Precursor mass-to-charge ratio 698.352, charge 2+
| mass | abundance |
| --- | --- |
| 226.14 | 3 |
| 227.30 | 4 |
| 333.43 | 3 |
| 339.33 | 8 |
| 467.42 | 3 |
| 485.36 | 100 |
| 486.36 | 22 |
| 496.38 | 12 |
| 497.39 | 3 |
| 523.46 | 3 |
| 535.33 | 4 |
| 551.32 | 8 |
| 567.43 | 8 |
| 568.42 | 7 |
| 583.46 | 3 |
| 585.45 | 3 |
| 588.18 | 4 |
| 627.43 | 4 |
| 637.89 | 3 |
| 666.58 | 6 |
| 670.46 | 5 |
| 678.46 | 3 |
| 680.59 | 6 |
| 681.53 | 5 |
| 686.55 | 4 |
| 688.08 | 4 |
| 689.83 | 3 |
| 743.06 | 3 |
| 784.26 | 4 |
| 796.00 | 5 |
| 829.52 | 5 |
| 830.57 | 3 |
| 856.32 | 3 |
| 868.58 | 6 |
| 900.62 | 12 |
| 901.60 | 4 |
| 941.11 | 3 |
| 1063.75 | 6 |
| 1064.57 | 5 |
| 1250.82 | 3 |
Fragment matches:
496.38,y3
900.62,b9
567.43,y4
666.58,y5
868.58,y7
1063.75,b10
829.52,b8
901.60,b9 iso1
497.39,y3 iso1
830.57,b8 iso1
333.43,y2
Call: GLDLEMAVAYWK 90%
Monoisotopic mass: 1394.6904 Da | From protein: DCN1-like protein 2 (Dcun1d2, Q8BZJ7) | Location: 172-183 | Order not fixed by the main ion series: G1-E5, M6-A7, W11-K12

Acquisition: The sample derives from Mus musculus. Conditions of this sample: run type: fraction series; material: brain; extract: whole proteome, in-gel tryptic digest; fraction: 10. Protease used: trypsin. Fragmentation: CID; instrument: LTQ Orbitrap. MS2 resolution: low (0.5 m/z tolerance).